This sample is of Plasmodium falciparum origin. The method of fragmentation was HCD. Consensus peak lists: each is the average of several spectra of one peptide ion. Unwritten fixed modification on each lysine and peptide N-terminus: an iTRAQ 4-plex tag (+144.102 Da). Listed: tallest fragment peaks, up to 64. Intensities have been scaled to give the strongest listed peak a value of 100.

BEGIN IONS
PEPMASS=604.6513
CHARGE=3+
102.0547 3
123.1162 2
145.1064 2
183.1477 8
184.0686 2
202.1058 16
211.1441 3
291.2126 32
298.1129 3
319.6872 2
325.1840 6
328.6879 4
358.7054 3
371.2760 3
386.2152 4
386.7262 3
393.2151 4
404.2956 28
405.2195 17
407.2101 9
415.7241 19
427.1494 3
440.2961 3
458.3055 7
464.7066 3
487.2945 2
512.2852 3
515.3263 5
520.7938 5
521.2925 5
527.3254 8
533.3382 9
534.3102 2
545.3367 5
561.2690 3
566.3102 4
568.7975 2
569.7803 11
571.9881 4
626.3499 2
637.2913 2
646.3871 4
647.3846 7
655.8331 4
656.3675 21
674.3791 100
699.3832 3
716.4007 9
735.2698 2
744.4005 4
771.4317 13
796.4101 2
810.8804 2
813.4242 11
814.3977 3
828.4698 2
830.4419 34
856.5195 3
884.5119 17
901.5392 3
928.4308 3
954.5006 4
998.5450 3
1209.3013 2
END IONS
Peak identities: 102.05 = imm E | 145.11 = intact tag | 183.15 = internal-PI-CO | 211.14 = internal-PI | 291.21 = y1 | 325.18 = internal-PIN | 358.71 = y5-H3PO4^2 | 371.28 = b2 | 404.30 = y2 | 415.72 = y6-H3PO4^2 | 440.30 = b3-H2O | 458.31 = b3 | 515.33 = y3-H2O | 520.79 = y8-H3PO4^2 | 521.29 = y8-H3PO4^2+i | 527.33 = b4-H2O | 533.34 = y3 | 545.34 = b4 | 561.27 = y8-NH3^2 | 569.78 = y8^2 | 571.99 = prec-H3PO4^3 | 646.39 = a5 | 647.38 = y4 | 656.37 = b5-H2O | 674.38 = b5 | 716.40 = y5-H3PO4 | 735.27 = internal-PINS[Phospho]NE | 771.43 = b6 | 830.44 = y6-H3PO4 | 856.52 = a7 | 884.51 = b7
Shortlist:
* LLSSEPINS[Phospho]NEIK, very high, 99%
Modifications: phosphorylation on S9
Bond coverage: 10 of 12